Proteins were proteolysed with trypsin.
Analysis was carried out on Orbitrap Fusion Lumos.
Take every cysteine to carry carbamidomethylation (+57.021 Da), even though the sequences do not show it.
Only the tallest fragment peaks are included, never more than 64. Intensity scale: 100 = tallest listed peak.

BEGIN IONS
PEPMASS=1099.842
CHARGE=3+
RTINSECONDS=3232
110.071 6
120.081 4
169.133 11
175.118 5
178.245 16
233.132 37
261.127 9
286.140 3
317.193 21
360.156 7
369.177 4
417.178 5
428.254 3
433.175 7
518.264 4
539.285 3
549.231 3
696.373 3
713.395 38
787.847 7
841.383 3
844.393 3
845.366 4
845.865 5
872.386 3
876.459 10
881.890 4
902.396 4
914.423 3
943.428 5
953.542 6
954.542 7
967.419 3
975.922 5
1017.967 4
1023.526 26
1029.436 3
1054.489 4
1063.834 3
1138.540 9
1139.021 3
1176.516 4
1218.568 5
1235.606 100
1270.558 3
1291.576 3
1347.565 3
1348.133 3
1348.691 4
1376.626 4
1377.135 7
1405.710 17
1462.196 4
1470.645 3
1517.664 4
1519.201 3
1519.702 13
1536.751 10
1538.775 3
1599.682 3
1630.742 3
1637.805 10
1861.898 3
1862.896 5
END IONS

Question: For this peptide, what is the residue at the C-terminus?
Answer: R (arginine).

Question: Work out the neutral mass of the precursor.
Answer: 3296.504 Da, calculated as (m/z − 1.00728) × 3.

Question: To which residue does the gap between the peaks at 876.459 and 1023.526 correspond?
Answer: The difference is 147.067, which corresponds to phenylalanine (F), residue mass 147.068.

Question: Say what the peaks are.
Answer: y1 at 175.12, y3 at 317.19, y7 at 713.40, y8 at 876.46, y9 at 1023.53, y11 at 1235.61, y12 at 1348.69, y13 at 1405.71, y14 at 1536.75, y15 at 1637.81, y17 at 1861.90, y22(2+) at 1291.58, y23(2+) at 1348.13, y24(2+) at 1376.63, y27(2+) at 1519.20, b2 at 261.13, b4 at 433.18, y7-NH3 at 696.37, b4-CH4SO at 369.18, b6-CH4SO at 539.29, b15-H2O(2+) at 872.39, a2 at 233.13, internal-IN(+0.98)G at 286.14, internal-PDF at 360.16, imm(H) at 110.07, imm(F) at 120.08, y24(2+) M+1 at 1377.14, y17 M+1 at 1862.90

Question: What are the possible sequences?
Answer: M(+15.99)IN(+0.98)GIGLFCHEFSHTMGLPDFYPIADAAR
Confidence: very likely, 90%
Lower-ranked matches: none close

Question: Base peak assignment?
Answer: The peak at m/z 1235.606 comes from y11, that is, the last 11 residues (PDFYPIADAAR), charge 1+.

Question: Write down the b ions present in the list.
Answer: b2 and b4.